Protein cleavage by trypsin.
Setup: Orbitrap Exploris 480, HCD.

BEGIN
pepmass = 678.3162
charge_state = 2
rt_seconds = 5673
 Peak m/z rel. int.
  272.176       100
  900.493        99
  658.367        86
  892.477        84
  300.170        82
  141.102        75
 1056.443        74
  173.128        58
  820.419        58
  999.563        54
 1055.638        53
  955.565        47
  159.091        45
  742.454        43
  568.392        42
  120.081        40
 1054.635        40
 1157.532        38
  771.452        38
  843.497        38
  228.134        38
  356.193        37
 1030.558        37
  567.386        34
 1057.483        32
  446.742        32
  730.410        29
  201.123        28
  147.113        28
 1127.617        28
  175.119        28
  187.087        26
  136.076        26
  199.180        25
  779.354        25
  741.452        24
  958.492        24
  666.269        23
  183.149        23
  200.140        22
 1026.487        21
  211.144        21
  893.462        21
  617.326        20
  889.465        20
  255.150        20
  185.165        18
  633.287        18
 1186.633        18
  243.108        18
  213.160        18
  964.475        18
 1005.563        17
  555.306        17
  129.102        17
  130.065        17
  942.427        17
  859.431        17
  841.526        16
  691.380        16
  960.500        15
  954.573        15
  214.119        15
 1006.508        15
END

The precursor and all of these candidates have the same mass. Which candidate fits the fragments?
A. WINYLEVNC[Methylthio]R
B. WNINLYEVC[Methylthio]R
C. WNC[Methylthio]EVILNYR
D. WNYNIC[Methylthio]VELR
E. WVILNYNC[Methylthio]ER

A, that is, WINYLEVNC[Methylthio]R.

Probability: 0.99
Fragment ions: 175.12 = y1+ +R, 666.27 = y5+, 779.35 = y6+ +L, 300.17 = b2+ +WI, 272.18 = a2+, 136.08 = Y immonium, 159.09 = W immonium